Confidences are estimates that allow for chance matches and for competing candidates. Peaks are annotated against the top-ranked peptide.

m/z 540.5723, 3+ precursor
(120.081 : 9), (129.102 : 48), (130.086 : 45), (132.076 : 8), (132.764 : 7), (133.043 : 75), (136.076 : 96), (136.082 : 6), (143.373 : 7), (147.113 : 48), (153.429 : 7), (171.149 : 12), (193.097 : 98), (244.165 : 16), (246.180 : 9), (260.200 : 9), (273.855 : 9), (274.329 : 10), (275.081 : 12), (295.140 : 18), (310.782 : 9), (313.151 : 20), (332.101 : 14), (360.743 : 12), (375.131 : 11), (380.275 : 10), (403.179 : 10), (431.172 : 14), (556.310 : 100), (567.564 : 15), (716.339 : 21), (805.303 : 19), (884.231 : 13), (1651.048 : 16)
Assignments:
- 147.113: y1 +K
- 244.165: y2 +P
- 556.310: y5 +PTN
- 716.339: y6 +C(cam)
- 275.081: b2 +(cam)-GC(cam)
- 332.101: b3 +G
- 431.172: b4 +V
- 805.303: b7 +C(cam)VD
- 129.102: y1-H2O
- 130.086: y1-NH3
- 403.179: a4
- 295.140: internal-PTN-H2O
- 313.151: internal-PTN
- 375.131: internal-C(cam)VD
- 133.043: Imm-C(cam)
First choice: (cam)-GC(cam)GVC(cam)VDVC(cam)PTNPK (90%)
Modified residues: carbamidomethylation on the N-terminus, carbamidomethylation on C2, carbamidomethylation on C5 and carbamidomethylation on C9 | Chemical formula: C64H106N20O23S3 | Monoisotopic mass: 1618.6902 Da | Precursor error: +3.0 ppm | Explained intensity: 56% | Bond coverage: 8 of 13 | Residues the ladder does not order: G1-C2, C5-D7, P10-N12

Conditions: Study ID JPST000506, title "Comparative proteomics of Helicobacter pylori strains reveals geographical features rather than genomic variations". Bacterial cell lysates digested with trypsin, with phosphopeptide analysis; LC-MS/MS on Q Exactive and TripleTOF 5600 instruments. Conditions of this sample: organism: Helicobacter pylori. Peptides were generated by digestion with trypsin.